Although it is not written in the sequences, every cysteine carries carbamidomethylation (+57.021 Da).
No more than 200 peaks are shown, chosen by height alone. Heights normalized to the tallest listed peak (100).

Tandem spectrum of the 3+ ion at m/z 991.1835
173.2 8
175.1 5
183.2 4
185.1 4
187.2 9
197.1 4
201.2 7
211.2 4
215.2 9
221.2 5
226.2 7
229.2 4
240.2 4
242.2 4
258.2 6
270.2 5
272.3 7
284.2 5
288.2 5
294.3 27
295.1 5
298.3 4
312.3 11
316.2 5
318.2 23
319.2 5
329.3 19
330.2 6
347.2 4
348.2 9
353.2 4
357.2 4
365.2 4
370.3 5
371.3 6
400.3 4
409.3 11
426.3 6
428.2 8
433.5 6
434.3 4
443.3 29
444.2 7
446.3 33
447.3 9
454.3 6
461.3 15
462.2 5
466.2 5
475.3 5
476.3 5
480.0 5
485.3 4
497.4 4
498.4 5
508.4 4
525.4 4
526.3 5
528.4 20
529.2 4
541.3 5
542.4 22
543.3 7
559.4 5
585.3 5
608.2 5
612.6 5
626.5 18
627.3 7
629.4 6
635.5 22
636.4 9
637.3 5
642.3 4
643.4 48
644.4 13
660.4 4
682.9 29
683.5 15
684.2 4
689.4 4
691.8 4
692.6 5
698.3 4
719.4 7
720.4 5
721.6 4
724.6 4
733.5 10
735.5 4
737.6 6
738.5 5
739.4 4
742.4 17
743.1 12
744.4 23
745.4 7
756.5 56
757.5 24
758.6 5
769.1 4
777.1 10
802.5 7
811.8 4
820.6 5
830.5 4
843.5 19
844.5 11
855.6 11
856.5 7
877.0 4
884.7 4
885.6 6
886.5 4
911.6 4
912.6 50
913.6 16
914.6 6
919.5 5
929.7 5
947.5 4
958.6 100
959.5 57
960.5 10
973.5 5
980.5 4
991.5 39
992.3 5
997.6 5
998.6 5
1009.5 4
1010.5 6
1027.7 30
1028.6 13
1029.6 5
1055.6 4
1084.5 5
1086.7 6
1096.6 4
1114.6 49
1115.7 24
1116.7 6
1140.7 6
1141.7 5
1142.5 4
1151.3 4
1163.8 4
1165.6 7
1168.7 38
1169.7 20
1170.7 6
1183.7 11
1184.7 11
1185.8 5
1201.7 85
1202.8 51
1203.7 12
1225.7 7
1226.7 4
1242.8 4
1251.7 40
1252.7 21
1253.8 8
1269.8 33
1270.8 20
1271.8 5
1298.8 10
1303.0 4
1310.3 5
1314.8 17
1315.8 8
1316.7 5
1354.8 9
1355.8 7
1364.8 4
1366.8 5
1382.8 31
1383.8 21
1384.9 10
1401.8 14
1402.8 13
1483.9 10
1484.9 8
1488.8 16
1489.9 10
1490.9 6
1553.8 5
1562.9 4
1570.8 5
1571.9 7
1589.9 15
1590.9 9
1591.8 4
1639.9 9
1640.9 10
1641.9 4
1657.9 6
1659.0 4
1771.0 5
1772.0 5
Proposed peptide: (fo)-YRIPADVDPLTITSSLSSDGVLTVNGPR
Posterior probability: 0.75
Matched peaks: b8 at 958.6, y12 at 1201.7, b8 isotope at 959.5, y7 at 756.5, y12 isotope at 1202.8, y9 at 912.6, y11 at 1114.6, y6 at 643.4, b11-H2O at 1251.7, b10 at 1168.7, b11 at 1269.8, b12 at 1382.8, y10 at 1027.7, y4 at 443.3, y7 isotope at 757.5, y11 isotope at 1115.7, b6 at 744.4, y5 at 542.4, b11 2+ at 635.5, b11-H2O isotope at 1252.7, b12 isotope at 1383.8, b9 2+ at 528.4, b10 isotope at 1169.7, b11 isotope at 1270.8, b7 at 843.5, y3 at 329.3, y6-NH3 or b11-H2O 2+ at 626.5, b13 2+ at 742.4, y13 at 1314.8, y9 isotope at 913.6, y15 at 1488.8, b3 at 461.3, y16 at 1589.9, y14 at 1401.8, y6 isotope at 644.4, y10 isotope at 1028.6, y14 isotope at 1402.8, y12-H2O at 1183.7, y8 at 855.6, y3-NH3 at 312.3, b7 isotope at 844.5, b14-H2O 2+ at 777.1, b13 at 1483.9, y15 isotope at 1489.9, a12 at 1354.8, b2 at 348.2, b15-H2O at 1639.9, y16 isotope at 1590.9, y13 isotope at 1315.8, y8 2+ at 428.2, b13 isotope at 1484.9, y2 at 272.3, y8 isotope at 856.5, y5 isotope at 543.3, b6 isotope at 745.4, b5 at 629.4, b15 at 1657.9, b16 isotope at 1772.0, b14 at 1570.8, b3 isotope at 462.2, b16 at 1771.0, b4-NH3 at 541.3, y11-H2O at 1096.6, b15 isotope at 1659.0, b9 at 1055.6

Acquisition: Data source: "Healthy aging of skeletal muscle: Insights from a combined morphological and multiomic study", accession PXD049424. Sample from Homo sapiens. Sample details: material: skeletal muscle biopsy; clinical group: healthy (no neuromuscular disorder); extract: whole tissue protein lysate, tryptic digest. The proteins had been digested by trypsin. Spectra were acquired by HCD fragmentation; the instrument was Orbitrap Fusion Lumos. Low-resolution MS/MS; allow 0.5 m/z on fragment masses.